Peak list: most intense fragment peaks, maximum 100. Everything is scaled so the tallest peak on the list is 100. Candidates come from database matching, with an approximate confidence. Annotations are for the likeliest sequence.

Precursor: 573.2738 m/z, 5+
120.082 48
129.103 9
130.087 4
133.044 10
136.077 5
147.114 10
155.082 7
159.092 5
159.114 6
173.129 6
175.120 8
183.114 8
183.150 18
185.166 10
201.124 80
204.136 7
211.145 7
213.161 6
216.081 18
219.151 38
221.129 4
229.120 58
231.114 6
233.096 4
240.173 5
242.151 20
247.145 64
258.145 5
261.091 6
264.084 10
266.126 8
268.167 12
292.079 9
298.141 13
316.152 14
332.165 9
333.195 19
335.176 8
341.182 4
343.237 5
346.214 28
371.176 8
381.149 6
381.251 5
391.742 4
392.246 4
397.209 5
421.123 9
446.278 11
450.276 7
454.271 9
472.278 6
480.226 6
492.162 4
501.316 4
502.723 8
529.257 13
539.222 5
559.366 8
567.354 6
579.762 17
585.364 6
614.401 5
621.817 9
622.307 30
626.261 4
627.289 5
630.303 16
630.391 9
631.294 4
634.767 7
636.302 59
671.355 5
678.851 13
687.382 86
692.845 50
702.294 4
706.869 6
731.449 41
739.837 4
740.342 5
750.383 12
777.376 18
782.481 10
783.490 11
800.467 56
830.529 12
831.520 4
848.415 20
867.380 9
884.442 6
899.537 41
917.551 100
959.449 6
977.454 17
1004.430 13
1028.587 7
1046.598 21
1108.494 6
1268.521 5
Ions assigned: {"imm F": 120.08, "y1-H2O": 129.10, "y1-NH3": 130.09, "imm C(cam)": 133.04, "y1": 147.11, "imm W": 159.09, "y2": 204.14, "b3": 266.13, "internal-PGL": 268.17, "y3": 335.18, "internal-PIC[Carbamidomethyl]": 371.18, "b4": 381.15, "internal-PGLI": 381.25, "internal-C[Carbamidomethyl]ME": 421.12, "y9-H2O 2+": 480.23, "internal-C[Carbamidomethyl]MEA": 492.16, "b10 2+": 502.72, "y5": 529.26, "b6": 539.22, "b12 2+": 579.76, "y11-NH3 2+": 626.26, "b13-H2O 2+": 627.29, "y6": 630.30, "y11 2+": 634.77, "b13 2+": 636.30, "b14 2+": 692.85, "internal-PIC[Carbamidomethyl]MEA": 702.29, "y13 2+": 739.84, "y13 2+ 13C": 740.34, "y7": 777.38, "y8": 848.42, "b9": 867.38, "y9-H2O": 959.45, "y9": 977.45, "b10": 1004.43, "y10": 1108.49, "y11": 1268.52}
Call: AGHDGTWAAHPGLIPIC[Carbamidomethyl]MEAFTGHMGK
Posterior probability: 99%
Calculated mass: 2861.3200 Da | Precursor error: +4.4 ppm | Share of listed intensity explained: 30% | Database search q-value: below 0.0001 | Observed mass: 2861.333 Da

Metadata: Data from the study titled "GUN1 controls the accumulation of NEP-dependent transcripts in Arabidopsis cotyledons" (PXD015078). Sample species: Arabidopsis thaliana. Sample conditions: strain: Col-0; genotype: wild type; material: seedlings (cotyledons); treatment: lincomycin; time: 6 days after sowing; extract: soluble protein fraction. Cleavage enzyme: trypsin. The instrument used was Q Exactive.